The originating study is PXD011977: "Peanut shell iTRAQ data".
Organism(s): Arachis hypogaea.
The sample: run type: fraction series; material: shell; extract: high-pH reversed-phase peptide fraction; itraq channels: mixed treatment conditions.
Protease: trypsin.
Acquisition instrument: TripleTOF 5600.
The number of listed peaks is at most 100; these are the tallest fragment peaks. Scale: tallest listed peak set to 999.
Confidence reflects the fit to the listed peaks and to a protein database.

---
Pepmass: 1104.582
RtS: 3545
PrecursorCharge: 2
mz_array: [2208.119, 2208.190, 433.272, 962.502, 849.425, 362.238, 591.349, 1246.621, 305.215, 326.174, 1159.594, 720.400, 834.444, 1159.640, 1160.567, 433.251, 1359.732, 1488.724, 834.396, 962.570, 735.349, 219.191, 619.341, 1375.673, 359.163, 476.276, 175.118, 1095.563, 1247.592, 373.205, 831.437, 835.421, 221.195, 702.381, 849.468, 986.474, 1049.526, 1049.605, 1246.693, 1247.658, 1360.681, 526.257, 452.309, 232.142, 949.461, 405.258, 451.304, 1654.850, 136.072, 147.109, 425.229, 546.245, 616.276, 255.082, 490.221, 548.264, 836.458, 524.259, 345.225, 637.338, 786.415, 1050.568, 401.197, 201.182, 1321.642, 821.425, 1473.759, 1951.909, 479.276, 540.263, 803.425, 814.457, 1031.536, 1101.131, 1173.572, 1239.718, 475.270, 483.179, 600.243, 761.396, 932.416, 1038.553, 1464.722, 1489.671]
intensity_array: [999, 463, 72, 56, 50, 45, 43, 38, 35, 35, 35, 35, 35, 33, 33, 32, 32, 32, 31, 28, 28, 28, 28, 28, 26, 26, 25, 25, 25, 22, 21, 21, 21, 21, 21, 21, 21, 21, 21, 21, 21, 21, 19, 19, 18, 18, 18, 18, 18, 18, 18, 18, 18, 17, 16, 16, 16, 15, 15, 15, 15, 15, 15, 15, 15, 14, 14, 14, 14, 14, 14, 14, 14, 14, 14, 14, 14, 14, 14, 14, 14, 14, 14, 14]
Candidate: (+304.21)-GAWTELSPLDVMQMLGR
Match confidence: 99%
PTMs: an iTRAQ 8-plex tag on the N-terminus | Chemical formula: C90[13C]7H158N25[15N]O28S2 | Calculated mass: 2207.1385 Da | Bonds covered: 12 of 16 | Precursor neutral mass: 2207.149 Da
Explained peaks:
175.118 y1
232.142 y2
305.215 intact tag
345.225 y3
362.238 b1
433.272 b2
591.349 a3
619.341 b3
702.381 b4-H2O
720.400 b4
786.415 y14-H2O++
831.437 b5-H2O
834.444 y7
849.425 b5
932.416 y8-NH3
949.461 y8
1031.536 b7-H2O
1095.563 parent-H2O++
1159.594 y10
1246.621 y11
1359.732 y12